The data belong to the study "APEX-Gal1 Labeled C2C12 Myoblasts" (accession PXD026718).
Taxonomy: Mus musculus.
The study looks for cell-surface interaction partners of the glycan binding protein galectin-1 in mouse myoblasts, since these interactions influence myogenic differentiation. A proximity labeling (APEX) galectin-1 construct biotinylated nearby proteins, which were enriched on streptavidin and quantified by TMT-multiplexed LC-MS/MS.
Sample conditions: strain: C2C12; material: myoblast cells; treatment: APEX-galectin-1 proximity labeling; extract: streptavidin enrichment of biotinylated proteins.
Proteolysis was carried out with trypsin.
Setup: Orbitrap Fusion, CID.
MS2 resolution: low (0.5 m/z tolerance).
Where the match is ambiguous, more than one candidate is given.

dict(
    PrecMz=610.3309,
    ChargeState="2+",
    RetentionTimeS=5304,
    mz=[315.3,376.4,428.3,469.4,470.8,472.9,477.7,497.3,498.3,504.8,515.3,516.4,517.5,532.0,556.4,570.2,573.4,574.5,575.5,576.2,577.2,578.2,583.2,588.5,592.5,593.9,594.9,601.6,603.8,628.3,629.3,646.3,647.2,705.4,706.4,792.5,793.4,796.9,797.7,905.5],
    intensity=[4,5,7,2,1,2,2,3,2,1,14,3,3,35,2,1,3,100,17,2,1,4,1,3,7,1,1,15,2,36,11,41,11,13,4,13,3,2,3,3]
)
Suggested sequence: DAQLSMPTK[TMT6plex] - 99%
Precursor error: -0.7 ppm
Backbone bonds with an ion: 6 of 8
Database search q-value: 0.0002
Source protein: Collagen alpha-1(V) chain (Col5a1, O88207)
Location: 80-88
Measured neutral mass: 1218.647 Da
Peak annotations: y(3) at 574.5, b(6) at 646.3, b(6)-H2O at 628.3, y(3) M+1 at 575.5, precursor-H2O++ at 601.6, b(5) at 515.3, y(4) at 705.4, y(5) at 792.5, b(6) M+1 at 647.2, b(4) at 428.3, y(1) at 376.4, b(3) at 315.3, y(4) M+1 at 706.4, y(7)++ at 517.5, y(5) M+1 at 793.4, y(6) at 905.5, b(5) M+1 at 516.4, b(5)-H2O at 497.3